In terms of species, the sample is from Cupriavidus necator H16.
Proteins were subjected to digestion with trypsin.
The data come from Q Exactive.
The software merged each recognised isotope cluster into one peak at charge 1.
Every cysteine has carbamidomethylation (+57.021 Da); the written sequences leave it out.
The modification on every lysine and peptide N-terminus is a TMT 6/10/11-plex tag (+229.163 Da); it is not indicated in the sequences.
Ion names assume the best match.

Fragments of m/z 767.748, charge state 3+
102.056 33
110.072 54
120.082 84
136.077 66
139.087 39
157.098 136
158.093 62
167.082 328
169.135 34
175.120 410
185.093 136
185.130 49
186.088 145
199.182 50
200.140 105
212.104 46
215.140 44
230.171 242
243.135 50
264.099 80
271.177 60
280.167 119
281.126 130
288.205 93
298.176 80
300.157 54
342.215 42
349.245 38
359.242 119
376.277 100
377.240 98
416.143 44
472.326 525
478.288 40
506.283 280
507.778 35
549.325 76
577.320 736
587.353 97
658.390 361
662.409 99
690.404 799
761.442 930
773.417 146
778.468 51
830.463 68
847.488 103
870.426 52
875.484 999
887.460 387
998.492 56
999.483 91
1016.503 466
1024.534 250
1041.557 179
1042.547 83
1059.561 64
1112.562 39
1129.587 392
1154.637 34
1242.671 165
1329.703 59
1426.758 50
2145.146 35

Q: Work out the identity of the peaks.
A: 102.056 [immonium E]; 120.082 [immonium F]; 157.098 [int PS-CO]; 158.093 [y1-NH3]; 167.082 [int PS-H2O]; 175.120 [y1]; 185.093 [int PS]; 185.130 [int AI]; 186.088 [int AN]; 212.104 [int NP]; 215.140 [int LE-CO]; 230.171 [tag ion]; 243.135 [int LE]; 271.177 [y2-NH3]; 280.167 [int PSL-H2O]; 288.205 [y2]; 298.176 [int PSL]; 300.157 [int ADL]; 342.215 [y3-NH3]; 349.245 [a1]; 359.242 [y3]; 377.240 [b1]; 416.143 [int NDAD]; 472.326 [y4]; 478.288 [a2]; 506.283 [b2]; 549.325 [a3]; 577.320 [b3]; 587.353 [y5]; 658.390 [y6]; 662.409 [a4]; 690.404 [b4]; 761.442 [b5]; 773.417 [y7]; 847.488 [a6]; 870.426 [y8-NH3]; 875.484 [b6]; 887.460 [y8]; 998.492 [y9-H2O]; 999.483 [y9-NH3]; 1016.503 [y9]; 1041.557 [b8-H2O]; 1042.547 [b8-NH3]; 1059.561 [b8]; 1112.562 [y10-NH3]; 1129.587 [y10]; 1154.637 [b9-H2O]; 1242.671 [y11]; 1329.703 [y12]; 1426.758 [y13]

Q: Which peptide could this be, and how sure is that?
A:
#1 FEAIANPSLLENDADLAIR [0.99]

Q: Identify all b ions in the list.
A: b1, b2, b3, b4, b5, b6 and b8.

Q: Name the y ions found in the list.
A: y1, y2, y3, y4, y5, y6, y7, y8, y9, y10, y11, y12 and y13.

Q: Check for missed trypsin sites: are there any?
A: Count: 0.